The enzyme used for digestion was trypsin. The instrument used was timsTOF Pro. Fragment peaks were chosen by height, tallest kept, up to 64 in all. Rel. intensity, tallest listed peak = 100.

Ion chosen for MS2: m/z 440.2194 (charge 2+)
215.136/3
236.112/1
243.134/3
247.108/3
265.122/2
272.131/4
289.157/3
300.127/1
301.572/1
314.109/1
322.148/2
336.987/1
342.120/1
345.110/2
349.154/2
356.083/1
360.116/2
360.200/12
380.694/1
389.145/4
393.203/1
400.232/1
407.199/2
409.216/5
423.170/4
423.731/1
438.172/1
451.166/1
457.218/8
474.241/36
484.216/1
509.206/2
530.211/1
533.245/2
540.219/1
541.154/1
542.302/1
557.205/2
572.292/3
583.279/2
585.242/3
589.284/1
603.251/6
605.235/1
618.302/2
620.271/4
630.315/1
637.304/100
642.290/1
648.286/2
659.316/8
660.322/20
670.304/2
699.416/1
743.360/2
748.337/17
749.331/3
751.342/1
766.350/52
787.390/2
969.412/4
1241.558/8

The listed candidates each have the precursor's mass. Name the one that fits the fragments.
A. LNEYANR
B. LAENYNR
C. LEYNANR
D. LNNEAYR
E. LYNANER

Option C, LEYNANR. b and y ions with a match: 3 for A, 2 for B, 6 for C, 2 for D and 1 for E.

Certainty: 99%
Marked peaks:
215.136  a2
243.134  b2
272.131  y2-NH3
289.157  y2
360.200  y3
457.218  y4-NH3
474.241  y4
620.271  y5-NH3
637.304  y5
748.337  y6-H2O
749.331  y6-NH3
766.350  y6